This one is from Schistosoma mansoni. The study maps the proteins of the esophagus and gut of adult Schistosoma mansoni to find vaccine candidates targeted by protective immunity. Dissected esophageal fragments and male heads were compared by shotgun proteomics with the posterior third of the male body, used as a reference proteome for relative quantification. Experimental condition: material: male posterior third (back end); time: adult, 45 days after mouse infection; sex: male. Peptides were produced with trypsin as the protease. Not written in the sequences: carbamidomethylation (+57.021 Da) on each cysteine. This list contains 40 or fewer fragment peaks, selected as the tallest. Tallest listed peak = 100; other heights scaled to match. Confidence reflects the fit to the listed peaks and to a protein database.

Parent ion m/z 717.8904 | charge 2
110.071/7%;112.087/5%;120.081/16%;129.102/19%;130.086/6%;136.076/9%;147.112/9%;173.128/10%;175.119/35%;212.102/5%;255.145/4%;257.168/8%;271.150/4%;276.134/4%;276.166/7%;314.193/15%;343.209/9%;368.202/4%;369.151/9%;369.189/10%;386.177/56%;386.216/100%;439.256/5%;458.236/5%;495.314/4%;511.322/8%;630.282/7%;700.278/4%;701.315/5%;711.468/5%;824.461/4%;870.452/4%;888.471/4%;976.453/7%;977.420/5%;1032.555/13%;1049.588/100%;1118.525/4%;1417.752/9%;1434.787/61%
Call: RNDPKPLIDPNR (very likely)
Modifications: none | Formula: C61H103N21O19 | Calculated monoisotopic mass: 1433.7739 Da | Intensity explained: 68% | Bonds covered: 5 of 11 | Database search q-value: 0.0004 | Precursor neutral mass: 1433.766 Da
Fragment assignments: y1 = 175.119, y3 = 386.216, y7 = 824.461, b2 = 271.150, b3 = 386.177, b9 = 1049.588, y3-18 = 368.202, y3-17 = 369.189, b3-17 = 369.151, b9-17 = 1032.555, parent = 1434.787, int. PN = 212.102, int. PLID = 439.256, Imm-R-17 = 112.087